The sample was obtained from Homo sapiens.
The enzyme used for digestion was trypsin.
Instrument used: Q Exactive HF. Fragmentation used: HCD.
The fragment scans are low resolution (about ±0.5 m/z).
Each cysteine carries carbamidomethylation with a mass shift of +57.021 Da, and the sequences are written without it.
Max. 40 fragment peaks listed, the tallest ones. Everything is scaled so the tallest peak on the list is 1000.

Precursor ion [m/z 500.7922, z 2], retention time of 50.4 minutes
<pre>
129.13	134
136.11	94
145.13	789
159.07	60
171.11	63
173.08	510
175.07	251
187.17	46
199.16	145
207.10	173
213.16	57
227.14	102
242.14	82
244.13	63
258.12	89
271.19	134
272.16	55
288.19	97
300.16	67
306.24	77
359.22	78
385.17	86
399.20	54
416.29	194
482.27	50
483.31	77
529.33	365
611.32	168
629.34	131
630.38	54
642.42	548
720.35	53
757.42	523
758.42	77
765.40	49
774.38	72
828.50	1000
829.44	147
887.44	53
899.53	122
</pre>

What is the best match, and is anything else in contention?
TAADLLQIR
Conf.: very high, 99%
Other candidates: nothing close

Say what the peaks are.
175.07 = y1, 288.19 = y2, 416.29 = y3, 529.33 = y4, 642.42 = y5, 757.42 = y6, 828.50 = y7, 899.53 = y8, 173.08 = b2, 244.13 = b3, 359.22 = b4, 271.19 = y2-NH3, 399.20 = y3-NH3, 227.14 = b3-NH3, 145.13 = a2, 758.42 = y6 13C, 829.44 = y7 13C

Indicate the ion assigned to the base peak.
For m/z 828.50, the assignment is y7: the last 7 residues (ADLLQIR), charge 1+.

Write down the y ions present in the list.
y1, y2, y3, y4, y5, y6, y7 and y8.